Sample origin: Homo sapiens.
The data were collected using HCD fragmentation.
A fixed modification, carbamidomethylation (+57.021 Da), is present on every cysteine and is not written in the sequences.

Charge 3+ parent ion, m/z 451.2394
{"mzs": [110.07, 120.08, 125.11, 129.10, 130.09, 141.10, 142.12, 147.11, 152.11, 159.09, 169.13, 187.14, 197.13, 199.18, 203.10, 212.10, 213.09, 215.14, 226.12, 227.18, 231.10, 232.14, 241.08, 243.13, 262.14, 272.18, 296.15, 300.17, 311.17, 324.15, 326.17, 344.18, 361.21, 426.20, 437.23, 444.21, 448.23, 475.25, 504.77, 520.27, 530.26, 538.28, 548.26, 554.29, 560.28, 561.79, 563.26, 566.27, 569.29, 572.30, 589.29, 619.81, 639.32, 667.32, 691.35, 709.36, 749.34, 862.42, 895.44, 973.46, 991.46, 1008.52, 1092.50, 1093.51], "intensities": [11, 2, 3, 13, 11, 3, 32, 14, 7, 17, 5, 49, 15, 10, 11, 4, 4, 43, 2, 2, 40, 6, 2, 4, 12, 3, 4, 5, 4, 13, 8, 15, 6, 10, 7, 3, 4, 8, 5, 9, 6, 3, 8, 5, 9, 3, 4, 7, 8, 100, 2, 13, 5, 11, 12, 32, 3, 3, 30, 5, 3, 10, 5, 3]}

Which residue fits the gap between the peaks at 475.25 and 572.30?
Between the peaks lies a gap of 97.05, matching proline (P), for which the residue mass is 97.05.

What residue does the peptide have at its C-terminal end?
K (lysine).

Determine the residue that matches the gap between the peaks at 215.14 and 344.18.
Here the gap is 129.04, a match for glutamate (E) with its residue mass of 129.04.

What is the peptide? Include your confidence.
ITEIWHPNVDK (confident)

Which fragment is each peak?
y5 (572.30) | a2 (187.14) | b2 (215.14) | int TE (231.10) | y6 (709.36) | y7 (895.44) | imm. W (159.09) | b2-H2O (197.13) | b3 (344.18) | y1 (147.11) | y10(2+) (619.81) | y1-H2O (129.10) | int WH (324.15) | y2 (262.14) | y6-H2O (691.35) | int TE-CO (203.10) | y1-NH3 (130.09) | imm. H (110.07) | y8 (1008.52) | int PNVD (426.20) | y9-H2O(2+) (560.28) | y9(2+) (569.29) | y4 (475.25) | b3-H2O (326.17) | int IWH (437.23) | int EIWH (566.27) | y3 (361.21) | int TEIW (530.26) | y5-H2O (554.29) | int IW (300.17) | y8(2+) (504.77) | int PNV (311.17) | y7(2+) (448.23) | int EI (243.13) | int PN (212.10) | int TE-H2O (213.09) | int WH-CO (296.15) | int IW-CO (272.18)